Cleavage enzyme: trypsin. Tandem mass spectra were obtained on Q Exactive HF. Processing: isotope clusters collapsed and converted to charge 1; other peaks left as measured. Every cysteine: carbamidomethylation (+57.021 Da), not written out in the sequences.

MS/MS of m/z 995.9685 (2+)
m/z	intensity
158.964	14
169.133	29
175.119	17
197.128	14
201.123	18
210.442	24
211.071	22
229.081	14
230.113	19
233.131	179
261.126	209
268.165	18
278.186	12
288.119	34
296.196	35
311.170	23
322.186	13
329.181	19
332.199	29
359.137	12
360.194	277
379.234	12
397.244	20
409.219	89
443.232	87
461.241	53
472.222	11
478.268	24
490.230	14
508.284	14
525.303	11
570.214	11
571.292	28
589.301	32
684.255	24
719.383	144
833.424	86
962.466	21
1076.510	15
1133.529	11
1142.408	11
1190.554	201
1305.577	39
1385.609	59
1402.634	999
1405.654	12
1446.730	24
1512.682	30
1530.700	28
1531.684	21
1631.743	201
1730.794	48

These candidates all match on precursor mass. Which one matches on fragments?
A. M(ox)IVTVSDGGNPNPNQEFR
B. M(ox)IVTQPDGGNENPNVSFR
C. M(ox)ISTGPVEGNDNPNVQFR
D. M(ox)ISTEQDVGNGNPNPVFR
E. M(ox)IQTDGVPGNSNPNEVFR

Option B: M(ox)IVTQPDGGNENPNVSFR.

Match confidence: 0.99
Matched peaks:
175.119 → y1
197.128 → b2-CH4SO
201.123 → internal-VT
230.113 → internal-TQ
233.131 → a2
261.126 → b2
296.196 → b3-CH4SO
311.170 → internal-PNV
322.186 → y2
329.181 → internal-VTQ
332.199 → a3
360.194 → b3
397.244 → b4-CH4SO
409.219 → y3
443.232 → b4-H2O
461.241 → b4
508.284 → y4
525.303 → b5-CH4SO
570.214 → internal-PDGGNE
571.292 → b5-H2O
589.301 → b5
719.383 → y6
833.424 → y7
962.466 → y8
1076.510 → y9
1133.529 → y10
1190.554 → y11
1305.577 → y12
1385.609 → y13-NH3
1402.634 → y13
1512.682 → y14-H2O
1530.700 → y14
1631.743 → y15
1730.794 → y16